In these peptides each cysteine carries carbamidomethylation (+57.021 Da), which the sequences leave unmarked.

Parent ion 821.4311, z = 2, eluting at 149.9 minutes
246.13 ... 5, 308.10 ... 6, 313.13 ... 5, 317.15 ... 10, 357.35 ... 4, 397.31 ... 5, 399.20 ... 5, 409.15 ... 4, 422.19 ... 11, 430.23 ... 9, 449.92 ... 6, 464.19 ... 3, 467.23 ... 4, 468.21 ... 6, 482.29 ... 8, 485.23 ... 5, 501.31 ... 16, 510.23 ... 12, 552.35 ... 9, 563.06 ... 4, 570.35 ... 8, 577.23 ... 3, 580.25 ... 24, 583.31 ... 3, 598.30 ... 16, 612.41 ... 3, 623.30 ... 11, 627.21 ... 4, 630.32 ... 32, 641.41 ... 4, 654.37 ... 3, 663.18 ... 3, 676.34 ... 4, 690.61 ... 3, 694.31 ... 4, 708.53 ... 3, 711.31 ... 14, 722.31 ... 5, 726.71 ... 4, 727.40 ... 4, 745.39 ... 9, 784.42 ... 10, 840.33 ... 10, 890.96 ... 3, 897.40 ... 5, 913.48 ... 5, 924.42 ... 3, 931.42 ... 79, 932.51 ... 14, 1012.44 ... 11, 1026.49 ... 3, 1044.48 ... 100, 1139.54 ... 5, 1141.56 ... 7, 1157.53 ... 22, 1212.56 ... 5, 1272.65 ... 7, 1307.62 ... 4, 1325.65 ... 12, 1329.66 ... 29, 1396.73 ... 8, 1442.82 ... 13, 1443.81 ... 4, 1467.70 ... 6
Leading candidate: AQLGDILEGDEALAAR
Match confidence: high
PTMs: none
Chemical formula: C69H116N20O26
Theoretical neutral mass: 1640.8370 Da
Error: +6.5 ppm
Explained intensity: 79%
Bond coverage: 14 of 15
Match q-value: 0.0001
From protein: Nucleolar protein 56 (CGC20_36000, A0A3S5H6F4)
Protein positions: 238-253
Species: Leishmania donovani
Measured neutral mass: 1640.848 Da
Peak annotations:
246.13 ... 5 "y2", 308.10 ... 6 "?", 313.13 ... 5 "b3", 317.15 ... 10 "y3", 357.35 ... 4 "?", 397.31 ... 5 "?", 399.20 ... 5 "?", 409.15 ... 4 "?", 422.19 ... 11 "?", 430.23 ... 9 "y4", 449.92 ... 6 "?", 464.19 ... 3 "?", 467.23 ... 4 "b5-H2O", 468.21 ... 6 "b5-NH3", 482.29 ... 8 "?", 485.23 ... 5 "b5", 501.31 ... 16 "y5", 510.23 ... 12 "?", 552.35 ... 9 "?", 563.06 ... 4 "?", 570.35 ... 8 "?", 577.23 ... 3 "?", 580.25 ... 24 "b6-H2O", 583.31 ... 3 "?", 598.30 ... 16 "b6", 612.41 ... 3 "y6-H2O", 623.30 ... 11 "?", 627.21 ... 4 "?", 630.32 ... 32 "y6", 641.41 ... 4 "?", 654.37 ... 3 "?", 663.18 ... 3 "?", 676.34 ... 4 "?", 690.61 ... 3 "?", 694.31 ... 4 "b7-NH3", 708.53 ... 3 "?", 711.31 ... 14 "b7", 722.31 ... 5 "?", 726.71 ... 4 "?", 727.40 ... 4 "y7-H2O", 745.39 ... 9 "y7", 784.42 ... 10 "y8-H2O", 840.33 ... 10 "b8", 890.96 ... 3 "?", 897.40 ... 5 "b9", 913.48 ... 5 "y9-H2O", 924.42 ... 3 "?", 931.42 ... 79 "y9", 932.51 ... 14 "y9 M+1", 1012.44 ... 11 "b10", 1026.49 ... 3 "y10-H2O", 1044.48 ... 100 "y10", 1139.54 ... 5 "y11-H2O", 1141.56 ... 7 "b11", 1157.53 ... 22 "y11", 1212.56 ... 5 "b12", 1272.65 ... 7 "y12", 1307.62 ... 4 "b13-H2O", 1325.65 ... 12 "b13", 1329.66 ... 29 "y13", 1396.73 ... 8 "b14", 1442.82 ... 13 "y14", 1443.81 ... 4 "y14 M+1", 1467.70 ... 6 "b15"

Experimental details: The sample was sourced from Leishmania donovani. Recorded for this sample: strain: HU3; material: promastigote cells; time: mid-logarithmic growth phase; medium: RPMI with 10% fetal bovine serum and hemin. The digesting enzyme was trypsin. MS instrument: LTQ Orbitrap Velos. The fragment scans are low resolution (about ±0.5 m/z).